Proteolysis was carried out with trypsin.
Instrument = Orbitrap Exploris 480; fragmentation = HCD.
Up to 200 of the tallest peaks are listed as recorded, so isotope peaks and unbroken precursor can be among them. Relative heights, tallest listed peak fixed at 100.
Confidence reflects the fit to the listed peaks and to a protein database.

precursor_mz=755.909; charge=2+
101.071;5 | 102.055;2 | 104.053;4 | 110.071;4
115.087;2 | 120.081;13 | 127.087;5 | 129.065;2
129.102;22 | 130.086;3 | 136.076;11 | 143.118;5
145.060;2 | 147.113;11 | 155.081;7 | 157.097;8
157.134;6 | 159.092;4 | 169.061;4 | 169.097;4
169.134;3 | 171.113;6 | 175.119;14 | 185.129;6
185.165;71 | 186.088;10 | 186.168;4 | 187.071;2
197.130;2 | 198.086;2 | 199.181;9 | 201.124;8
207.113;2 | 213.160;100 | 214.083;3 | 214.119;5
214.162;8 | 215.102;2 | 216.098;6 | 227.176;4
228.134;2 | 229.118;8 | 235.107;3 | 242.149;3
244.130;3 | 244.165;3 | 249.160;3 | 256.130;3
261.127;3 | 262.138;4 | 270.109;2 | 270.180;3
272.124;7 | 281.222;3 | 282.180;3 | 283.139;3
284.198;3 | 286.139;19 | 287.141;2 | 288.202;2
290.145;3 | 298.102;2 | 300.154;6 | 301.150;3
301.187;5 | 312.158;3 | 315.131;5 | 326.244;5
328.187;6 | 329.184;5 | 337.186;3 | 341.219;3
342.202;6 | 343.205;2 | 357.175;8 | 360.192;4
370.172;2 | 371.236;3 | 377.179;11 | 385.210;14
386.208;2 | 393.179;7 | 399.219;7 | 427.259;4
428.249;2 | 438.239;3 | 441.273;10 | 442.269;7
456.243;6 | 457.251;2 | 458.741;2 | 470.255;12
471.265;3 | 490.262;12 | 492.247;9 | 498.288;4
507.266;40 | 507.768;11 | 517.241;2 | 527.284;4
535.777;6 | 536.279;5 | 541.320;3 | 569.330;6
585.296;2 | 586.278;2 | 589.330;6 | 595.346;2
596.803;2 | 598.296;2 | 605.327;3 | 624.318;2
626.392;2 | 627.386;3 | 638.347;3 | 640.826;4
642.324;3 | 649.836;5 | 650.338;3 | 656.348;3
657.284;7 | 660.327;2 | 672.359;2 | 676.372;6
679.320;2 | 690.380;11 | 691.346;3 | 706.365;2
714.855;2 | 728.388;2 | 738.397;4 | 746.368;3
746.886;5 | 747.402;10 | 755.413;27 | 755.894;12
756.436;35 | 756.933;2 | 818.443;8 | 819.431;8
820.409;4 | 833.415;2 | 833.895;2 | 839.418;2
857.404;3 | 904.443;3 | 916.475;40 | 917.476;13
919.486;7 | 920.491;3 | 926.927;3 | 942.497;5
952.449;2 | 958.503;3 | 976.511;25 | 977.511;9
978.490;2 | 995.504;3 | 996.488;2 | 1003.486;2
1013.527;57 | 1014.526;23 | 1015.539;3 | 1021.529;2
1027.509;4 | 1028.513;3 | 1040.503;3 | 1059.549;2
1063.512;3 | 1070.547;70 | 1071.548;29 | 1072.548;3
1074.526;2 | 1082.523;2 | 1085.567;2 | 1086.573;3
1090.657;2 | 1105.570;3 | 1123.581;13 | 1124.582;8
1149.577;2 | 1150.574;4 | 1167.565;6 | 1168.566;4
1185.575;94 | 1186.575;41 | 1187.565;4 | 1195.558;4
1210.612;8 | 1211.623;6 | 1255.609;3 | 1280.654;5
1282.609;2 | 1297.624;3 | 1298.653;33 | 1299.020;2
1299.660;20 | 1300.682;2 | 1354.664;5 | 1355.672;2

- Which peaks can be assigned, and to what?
  - 175.119: y1 +R
- 290.145: y2 +D
- 377.179: y3 +S
- 490.262: y4 +L
- 589.330: y5 +V
- 690.380: y6 +T
- 916.475: y8 +PE
- 458.741: y8^2
- 1013.527: y9 +P
- 507.266: y9^2
- 1070.547: y10 +G
- 535.777: y10^2
- 1185.575: y11 +D
- 1298.653: y12 +I
- 649.836: y12^2
- 213.160: b2 +VL
- 326.244: b3 +I
- 441.273: b4 +D
- 498.288: b5 +G
- 595.346: b6 +P
- 1167.565: y11-18
- 1280.654: y12-18
- 640.826: y12-18^2
- 185.165: a2
- 747.402: prec-17^2
- 127.087: GP-28 internal
- 155.081: GP internal
- 199.181: LI-28 internal
- 201.124: TV internal
- 227.176: LI internal
- 229.118: ID internal
- 270.109: DGP internal
- 286.139: IDG internal
- 342.202: LID internal
- 102.055: Imm-E
- 186.168: a2 13C
- 214.162: b2 13C
- 287.141: IDG internal 13C
- 343.205: LID internal 13C
- 507.768: y9^2 13C
- 536.279: y10^2 13C
- 650.338: y12^2 13C
- 917.476: y8 13C
- 1014.526: y9 13C
- 1071.548: y10 13C
- 1072.548: y10 13C2
- 1168.566: y11-18 13C
- 1186.575: y11 13C
- 1299.660: y12 13C

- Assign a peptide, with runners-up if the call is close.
  VLIDGPPETVLSDR
Reliability: 0.99
Probably co-isolated: GVGSSFGTAAAIVMDK/2 at m/z 755.88, with y1 147.113, b2 157.097, b3 214.119, y2 262.138, b4 301.150, y3 393.179, y4 492.247, y6 676.372, y8 818.443, y9 919.486, y10 976.511, y11 1123.581, y12 1210.612, y14 1354.664